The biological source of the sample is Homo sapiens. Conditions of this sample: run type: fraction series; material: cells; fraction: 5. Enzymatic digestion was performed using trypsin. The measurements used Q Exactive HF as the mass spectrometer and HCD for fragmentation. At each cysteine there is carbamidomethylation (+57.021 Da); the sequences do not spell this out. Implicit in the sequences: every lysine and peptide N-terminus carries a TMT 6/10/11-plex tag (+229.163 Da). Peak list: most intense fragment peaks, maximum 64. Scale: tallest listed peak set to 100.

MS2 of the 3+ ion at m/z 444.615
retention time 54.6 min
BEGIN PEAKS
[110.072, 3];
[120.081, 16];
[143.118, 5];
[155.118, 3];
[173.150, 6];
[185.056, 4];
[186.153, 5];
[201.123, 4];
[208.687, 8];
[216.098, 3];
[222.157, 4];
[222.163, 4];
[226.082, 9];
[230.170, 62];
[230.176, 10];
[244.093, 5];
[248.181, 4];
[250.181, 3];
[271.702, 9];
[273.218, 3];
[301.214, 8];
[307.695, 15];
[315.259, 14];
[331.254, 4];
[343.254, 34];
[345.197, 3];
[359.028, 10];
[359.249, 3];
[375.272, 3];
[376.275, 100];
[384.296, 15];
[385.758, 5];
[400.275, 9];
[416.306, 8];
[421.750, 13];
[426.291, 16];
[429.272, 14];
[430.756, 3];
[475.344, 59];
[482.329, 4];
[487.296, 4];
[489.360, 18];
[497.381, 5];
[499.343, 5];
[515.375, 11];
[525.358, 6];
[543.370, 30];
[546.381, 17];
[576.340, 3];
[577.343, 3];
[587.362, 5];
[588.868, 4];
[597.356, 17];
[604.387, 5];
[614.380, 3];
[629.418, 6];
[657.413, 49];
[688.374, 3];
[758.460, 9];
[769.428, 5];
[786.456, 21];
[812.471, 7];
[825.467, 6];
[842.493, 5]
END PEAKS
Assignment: LTVNEAVK (confidence 99%)
Elemental formula: C54[13C]8H108N12[15N]2O17
Calculated mass: 1330.8226 Da
Bond coverage: 6 of 7
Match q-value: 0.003
What each peak is:
BEGIN PEAKS
[110.072, 3] none;
[120.081, 16] none;
[143.118, 5] none;
[155.118, 3] none;
[173.150, 6] none;
[185.056, 4] none;
[186.153, 5] none;
[201.123, 4] int. TV;
[208.687, 8] none;
[216.098, 3] int. NE-28;
[222.157, 4] none;
[222.163, 4] none;
[226.082, 9] int. NE-18;
[230.170, 62] tag ion;
[230.176, 10] none;
[244.093, 5] int. NE;
[248.181, 4] none;
[250.181, 3] none;
[271.702, 9] none;
[273.218, 3] none;
[301.214, 8] none;
[307.695, 15] none;
[315.259, 14] a1;
[331.254, 4] none;
[343.254, 34] b1;
[345.197, 3] none;
[359.028, 10] none;
[359.249, 3] y1-17;
[375.272, 3] none;
[376.275, 100] y1;
[384.296, 15] none;
[385.758, 5] none;
[400.275, 9] none;
[416.306, 8] a2;
[421.750, 13] none;
[426.291, 16] b2-18;
[429.272, 14] none;
[430.756, 3] none;
[475.344, 59] y2;
[482.329, 4] none;
[487.296, 4] none;
[489.360, 18] none;
[497.381, 5] none;
[499.343, 5] none;
[515.375, 11] a3;
[525.358, 6] b3-18;
[543.370, 30] b3;
[546.381, 17] y3;
[576.340, 3] none;
[577.343, 3] none;
[587.362, 5] none;
[588.868, 4] none;
[597.356, 17] none;
[604.387, 5] none;
[614.380, 3] none;
[629.418, 6] a4;
[657.413, 49] b4;
[688.374, 3] none;
[758.460, 9] a5;
[769.428, 5] b5-17;
[786.456, 21] b5;
[812.471, 7] none;
[825.467, 6] none;
[842.493, 5] none
END PEAKS